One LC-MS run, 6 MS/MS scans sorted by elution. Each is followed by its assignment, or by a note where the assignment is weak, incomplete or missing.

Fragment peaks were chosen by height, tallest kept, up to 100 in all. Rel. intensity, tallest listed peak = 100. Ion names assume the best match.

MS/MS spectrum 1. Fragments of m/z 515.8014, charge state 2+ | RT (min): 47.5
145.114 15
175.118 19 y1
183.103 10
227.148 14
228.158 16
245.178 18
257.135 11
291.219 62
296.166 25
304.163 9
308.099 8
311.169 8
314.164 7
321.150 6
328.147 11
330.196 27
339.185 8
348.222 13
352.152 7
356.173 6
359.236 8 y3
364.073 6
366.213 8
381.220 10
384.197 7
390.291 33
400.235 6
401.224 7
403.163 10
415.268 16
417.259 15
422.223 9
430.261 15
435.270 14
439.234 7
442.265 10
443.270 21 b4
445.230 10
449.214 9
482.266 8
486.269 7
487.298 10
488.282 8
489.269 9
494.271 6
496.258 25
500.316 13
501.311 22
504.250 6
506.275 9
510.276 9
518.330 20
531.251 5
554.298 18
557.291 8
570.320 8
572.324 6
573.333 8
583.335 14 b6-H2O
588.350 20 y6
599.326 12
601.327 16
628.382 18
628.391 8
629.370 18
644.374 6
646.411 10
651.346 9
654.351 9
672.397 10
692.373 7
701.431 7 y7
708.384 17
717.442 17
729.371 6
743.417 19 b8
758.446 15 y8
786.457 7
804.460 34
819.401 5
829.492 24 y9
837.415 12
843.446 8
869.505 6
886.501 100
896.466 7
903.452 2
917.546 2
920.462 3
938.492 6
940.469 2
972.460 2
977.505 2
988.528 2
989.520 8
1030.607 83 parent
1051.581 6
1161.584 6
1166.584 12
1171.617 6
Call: [iTRAQ4plex]-GAGLASAAIR (highly likely)
Share of listed intensity explained: 18% | Measured neutral mass: 1029.588 Da | Order taken from the database: A5-A7

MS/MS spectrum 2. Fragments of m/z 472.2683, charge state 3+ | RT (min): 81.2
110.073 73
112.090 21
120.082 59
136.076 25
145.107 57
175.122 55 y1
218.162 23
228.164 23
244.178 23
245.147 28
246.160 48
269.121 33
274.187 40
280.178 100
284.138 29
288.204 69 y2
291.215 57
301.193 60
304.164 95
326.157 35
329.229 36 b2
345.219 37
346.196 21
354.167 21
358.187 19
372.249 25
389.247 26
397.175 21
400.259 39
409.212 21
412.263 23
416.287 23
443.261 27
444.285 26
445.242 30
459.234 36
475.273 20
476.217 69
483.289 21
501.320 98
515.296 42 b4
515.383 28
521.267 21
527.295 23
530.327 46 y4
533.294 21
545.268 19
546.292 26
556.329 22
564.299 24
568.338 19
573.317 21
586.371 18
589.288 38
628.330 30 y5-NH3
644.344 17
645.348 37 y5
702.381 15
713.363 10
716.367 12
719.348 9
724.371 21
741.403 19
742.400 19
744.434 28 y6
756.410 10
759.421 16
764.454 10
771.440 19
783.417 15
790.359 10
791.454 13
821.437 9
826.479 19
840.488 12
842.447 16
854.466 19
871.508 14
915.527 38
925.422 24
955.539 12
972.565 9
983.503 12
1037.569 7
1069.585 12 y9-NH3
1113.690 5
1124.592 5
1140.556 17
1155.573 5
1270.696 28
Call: [iTRAQ4plex]-LAADRVDLELR (more likely than not)
Measured neutral mass: 1413.783 Da

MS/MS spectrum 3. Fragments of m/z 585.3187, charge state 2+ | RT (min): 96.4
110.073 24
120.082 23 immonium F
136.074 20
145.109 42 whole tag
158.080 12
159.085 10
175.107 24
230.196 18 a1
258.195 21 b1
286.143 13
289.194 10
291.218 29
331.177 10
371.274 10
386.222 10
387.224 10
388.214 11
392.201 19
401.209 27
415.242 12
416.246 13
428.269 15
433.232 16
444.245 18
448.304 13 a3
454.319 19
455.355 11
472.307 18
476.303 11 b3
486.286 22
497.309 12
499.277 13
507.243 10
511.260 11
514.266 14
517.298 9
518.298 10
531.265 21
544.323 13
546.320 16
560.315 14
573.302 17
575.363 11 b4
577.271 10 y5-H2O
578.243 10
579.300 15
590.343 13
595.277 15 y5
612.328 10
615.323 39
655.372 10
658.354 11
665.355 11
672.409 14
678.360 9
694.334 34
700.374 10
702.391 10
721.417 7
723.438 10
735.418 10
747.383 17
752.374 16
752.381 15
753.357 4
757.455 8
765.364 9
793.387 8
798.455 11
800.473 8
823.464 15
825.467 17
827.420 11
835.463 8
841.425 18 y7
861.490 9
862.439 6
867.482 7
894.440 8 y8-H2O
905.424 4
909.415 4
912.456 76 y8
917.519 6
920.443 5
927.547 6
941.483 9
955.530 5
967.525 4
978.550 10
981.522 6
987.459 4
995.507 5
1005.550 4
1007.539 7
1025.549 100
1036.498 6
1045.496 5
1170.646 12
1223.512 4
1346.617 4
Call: [iTRAQ4plex]-IAFVGEFSR (less likely)
Measured neutral mass: 1168.623 Da

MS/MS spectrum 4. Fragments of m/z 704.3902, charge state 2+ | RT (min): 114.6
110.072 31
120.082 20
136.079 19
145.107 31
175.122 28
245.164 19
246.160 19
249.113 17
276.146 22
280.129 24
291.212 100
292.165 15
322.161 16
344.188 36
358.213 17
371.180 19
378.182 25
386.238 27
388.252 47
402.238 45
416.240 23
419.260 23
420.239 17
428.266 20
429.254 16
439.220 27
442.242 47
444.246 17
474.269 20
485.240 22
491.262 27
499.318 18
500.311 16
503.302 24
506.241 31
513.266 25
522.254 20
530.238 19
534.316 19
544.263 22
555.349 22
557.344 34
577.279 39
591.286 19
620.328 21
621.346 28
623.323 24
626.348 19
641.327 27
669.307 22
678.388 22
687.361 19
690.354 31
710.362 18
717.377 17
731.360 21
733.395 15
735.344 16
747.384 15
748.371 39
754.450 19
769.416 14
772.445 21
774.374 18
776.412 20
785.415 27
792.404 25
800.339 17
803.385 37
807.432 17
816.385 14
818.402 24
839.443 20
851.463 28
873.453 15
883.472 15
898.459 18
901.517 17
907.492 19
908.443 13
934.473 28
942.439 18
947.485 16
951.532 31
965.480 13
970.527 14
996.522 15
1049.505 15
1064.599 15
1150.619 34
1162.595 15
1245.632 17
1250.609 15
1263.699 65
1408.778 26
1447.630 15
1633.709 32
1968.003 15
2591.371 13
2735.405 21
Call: none found
Measured neutral mass: 1406.766 Da

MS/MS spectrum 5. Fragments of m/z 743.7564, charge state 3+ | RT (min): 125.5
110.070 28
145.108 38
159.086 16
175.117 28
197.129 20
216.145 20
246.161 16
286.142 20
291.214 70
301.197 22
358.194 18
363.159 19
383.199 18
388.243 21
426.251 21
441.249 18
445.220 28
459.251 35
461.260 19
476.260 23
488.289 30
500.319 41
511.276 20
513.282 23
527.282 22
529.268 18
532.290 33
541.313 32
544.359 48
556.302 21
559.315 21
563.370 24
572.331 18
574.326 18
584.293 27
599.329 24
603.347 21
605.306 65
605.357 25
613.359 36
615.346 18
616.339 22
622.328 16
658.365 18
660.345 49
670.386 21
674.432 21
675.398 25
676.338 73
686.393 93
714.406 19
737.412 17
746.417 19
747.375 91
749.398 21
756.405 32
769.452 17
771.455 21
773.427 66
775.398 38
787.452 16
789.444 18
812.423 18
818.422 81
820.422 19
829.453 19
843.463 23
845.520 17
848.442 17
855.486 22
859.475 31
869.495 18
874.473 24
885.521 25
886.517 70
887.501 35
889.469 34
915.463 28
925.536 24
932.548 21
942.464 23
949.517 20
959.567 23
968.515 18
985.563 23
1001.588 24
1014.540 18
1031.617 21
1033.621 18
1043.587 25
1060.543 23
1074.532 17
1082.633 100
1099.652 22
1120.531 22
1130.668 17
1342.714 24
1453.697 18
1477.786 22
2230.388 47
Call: unidentified
Measured neutral mass: 2228.247 Da

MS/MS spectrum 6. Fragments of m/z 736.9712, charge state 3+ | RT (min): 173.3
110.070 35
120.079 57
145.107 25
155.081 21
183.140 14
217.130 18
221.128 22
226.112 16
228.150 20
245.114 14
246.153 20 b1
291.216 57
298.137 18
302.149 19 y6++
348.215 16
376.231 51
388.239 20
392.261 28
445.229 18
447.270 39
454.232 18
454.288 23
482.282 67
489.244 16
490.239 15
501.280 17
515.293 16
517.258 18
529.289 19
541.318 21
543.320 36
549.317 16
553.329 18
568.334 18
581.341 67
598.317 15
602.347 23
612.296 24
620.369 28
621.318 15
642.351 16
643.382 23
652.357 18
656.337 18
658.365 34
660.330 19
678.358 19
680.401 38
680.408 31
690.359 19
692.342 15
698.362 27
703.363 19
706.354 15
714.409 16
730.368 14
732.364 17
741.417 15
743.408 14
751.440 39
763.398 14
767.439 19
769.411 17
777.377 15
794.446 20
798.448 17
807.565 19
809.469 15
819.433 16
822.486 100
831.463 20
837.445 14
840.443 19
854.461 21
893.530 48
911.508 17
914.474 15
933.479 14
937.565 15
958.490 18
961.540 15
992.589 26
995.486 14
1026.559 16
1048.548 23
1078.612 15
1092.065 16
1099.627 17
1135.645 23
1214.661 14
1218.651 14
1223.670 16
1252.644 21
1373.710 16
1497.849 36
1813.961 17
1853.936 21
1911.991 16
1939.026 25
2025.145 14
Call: [iTRAQ4plex]-TSPSDVRC[Methylthio]DWPDGGDGQAR (less likely)
Measured neutral mass: 2207.892 Da

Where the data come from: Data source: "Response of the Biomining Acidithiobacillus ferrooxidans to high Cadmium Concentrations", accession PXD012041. organism=Acidithiobacillus ferrooxidans ATCC 53993. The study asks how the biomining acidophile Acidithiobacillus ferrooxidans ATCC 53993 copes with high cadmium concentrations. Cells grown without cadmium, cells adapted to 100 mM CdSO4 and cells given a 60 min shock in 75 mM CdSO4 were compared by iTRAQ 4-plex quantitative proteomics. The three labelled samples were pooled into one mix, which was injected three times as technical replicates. Sample details: strain: ATCC 53993; material: cells; itraq mix: control (114), adapted to 100 mM CdSO4 (115), 60 min shock in 75 mM CdSO4 (116). The sample was digested using trypsin. The measurements were made on TripleTOF 5600.